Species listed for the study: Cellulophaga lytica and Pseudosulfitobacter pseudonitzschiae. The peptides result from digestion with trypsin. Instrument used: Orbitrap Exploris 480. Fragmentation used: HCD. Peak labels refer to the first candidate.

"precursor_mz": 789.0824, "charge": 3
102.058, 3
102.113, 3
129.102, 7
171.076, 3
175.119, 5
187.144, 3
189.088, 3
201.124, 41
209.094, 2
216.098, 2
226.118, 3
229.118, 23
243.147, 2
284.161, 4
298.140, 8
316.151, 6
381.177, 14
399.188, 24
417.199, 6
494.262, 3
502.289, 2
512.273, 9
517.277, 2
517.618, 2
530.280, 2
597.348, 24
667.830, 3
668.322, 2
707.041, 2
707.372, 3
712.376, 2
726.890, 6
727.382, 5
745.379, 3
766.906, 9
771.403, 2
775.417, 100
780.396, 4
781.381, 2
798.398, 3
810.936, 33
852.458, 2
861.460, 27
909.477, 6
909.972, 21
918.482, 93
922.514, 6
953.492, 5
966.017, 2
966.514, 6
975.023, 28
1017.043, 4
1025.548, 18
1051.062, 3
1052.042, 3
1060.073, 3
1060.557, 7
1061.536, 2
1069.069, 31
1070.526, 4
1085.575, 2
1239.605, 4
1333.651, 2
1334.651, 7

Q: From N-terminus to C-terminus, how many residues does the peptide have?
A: It contains 21 residues.

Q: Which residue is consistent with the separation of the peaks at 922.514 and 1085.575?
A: Measured gap 163.061 versus residue mass 163.063: a match to tyrosine (Y).

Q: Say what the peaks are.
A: 175.12 y1 +R | 597.35 y5 | 712.38 y6 +D | 922.51 y8 +PI | 1085.58 y9 +Y | 726.89 y12++ +PNR | 775.42 y13++ +P | 810.94 y14++ +A | 861.46 y15++ +T | 918.48 y16++ +N | 975.02 y17++ +I | 1025.55 y18++ +T | 1069.07 y19++ +S | 229.12 b2 +DL | 316.15 b3 +S | 417.20 b4 +T | 530.28 b5 +I | 745.38 b7 +NT | 766.91 y13-NH3++ | 852.46 y15-H2O++ | 909.48 y16-H2O++ | 909.97 y16-NH3++ | 966.02 y17-H2O++ | 966.51 y17-NH3++ | 1017.04 y18-NH3++ | 1060.56 y19-NH3++ | 298.14 b3-H2O | 399.19 b4-H2O | 512.27 b5-H2O | 798.40 b8-H2O | 201.12 a2 | 502.29 a5 | 171.08 ST-H2O internal | 189.09 ST internal | 216.10 NT internal

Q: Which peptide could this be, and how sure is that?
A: DLSTINTAPPNRYPIDSHVVR (confidence 0.99)